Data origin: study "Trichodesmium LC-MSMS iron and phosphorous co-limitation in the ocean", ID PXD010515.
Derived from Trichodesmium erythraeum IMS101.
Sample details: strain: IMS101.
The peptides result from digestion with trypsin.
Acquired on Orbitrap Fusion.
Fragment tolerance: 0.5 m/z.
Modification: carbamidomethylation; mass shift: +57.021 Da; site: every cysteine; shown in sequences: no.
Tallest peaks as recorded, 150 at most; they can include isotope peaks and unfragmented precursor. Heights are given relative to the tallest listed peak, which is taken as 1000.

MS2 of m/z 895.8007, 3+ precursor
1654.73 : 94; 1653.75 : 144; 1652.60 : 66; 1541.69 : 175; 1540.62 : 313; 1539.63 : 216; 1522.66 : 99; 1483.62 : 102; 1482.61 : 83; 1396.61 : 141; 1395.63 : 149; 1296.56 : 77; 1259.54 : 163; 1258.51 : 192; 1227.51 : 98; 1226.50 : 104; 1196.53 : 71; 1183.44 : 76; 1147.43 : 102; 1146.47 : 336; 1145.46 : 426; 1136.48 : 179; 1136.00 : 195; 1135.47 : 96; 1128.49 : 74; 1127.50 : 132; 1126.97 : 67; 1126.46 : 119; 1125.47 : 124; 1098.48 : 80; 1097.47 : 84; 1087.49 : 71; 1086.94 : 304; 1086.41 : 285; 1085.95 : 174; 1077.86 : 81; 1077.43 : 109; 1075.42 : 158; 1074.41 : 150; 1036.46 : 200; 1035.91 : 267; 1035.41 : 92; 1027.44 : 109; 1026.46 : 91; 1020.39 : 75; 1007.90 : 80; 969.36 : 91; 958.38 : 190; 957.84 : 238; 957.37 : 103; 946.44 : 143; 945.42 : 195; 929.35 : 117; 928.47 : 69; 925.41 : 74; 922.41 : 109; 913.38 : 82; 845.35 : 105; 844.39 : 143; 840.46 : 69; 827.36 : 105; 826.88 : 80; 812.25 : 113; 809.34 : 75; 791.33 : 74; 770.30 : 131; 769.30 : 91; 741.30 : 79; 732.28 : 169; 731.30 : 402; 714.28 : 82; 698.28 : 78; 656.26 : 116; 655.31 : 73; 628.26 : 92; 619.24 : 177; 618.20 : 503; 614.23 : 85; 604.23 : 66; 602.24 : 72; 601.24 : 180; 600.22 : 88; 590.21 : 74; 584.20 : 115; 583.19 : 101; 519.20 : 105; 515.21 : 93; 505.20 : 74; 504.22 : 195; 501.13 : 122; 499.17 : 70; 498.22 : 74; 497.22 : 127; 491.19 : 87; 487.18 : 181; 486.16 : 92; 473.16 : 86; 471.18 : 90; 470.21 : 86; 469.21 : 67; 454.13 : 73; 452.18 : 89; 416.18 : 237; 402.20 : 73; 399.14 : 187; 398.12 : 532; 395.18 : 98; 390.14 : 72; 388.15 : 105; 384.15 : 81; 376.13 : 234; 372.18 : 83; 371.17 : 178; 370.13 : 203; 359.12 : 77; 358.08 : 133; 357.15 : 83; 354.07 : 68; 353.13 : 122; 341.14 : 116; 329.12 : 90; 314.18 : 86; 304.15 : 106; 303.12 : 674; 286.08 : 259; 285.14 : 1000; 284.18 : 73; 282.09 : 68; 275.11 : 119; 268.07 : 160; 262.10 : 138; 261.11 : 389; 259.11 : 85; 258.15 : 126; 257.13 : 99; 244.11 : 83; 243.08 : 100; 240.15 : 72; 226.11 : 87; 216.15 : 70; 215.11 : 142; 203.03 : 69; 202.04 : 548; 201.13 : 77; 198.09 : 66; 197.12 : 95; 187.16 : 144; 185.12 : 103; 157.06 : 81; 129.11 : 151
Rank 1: SNTIVTGVGGFIGSHLAETLLNQDNK
Assignment confidence: secure, 99%
Molecular formula: C116H189N33O40
Calculated monoisotopic mass: 2684.3770 Da
Share of listed intensity explained: 48%
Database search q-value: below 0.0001
Protein: NAD-dependent epimerase/dehydratase (Tery_2514, Q111V4)
Position in protein: 2-27
Neutral mass: 2684.380 Da
Fragment ions: 202.04: b2, 243.08: y2-H2O, 261.11: y2, 275.11: a3, 285.14: b3-H2O, 303.12: b3, 358.08: y3-H2O, 376.13: y3, 388.15: a4, 398.12: b4-H2O, 416.18: b4, 473.16: y8^2, 486.16: y4-H2O, 487.18: y4-NH3 or a5, 497.22: b5-H2O, 504.22: y4, 505.20: y4+i, 515.21: b5, 600.22: y5-H2O, 618.20: y5, 619.24: y5+i, 655.31: b7-H2O, 656.26: b7-NH3, 698.28: y12^2, 714.28: b15^2 or y6-NH3, 731.30: y6, 732.28: y6+i, 770.30: y14^2, 826.88: y15^2, 844.39: y7, 928.47: y8-NH3, 945.42: y8, 946.44: y8+i, 957.37: y18^2, 1035.91: y20^2, 1074.41: y9, 1085.95: y21^2, 1127.50: y10-H2O, 1136.00: y22^2, 1145.46: y10, 1258.51: y11, 1259.54: y11+i, 1395.63: y12, 1396.61: y12+i, 1482.61: y13, 1539.63: y14, 1540.62: b16, 1541.69: b16+i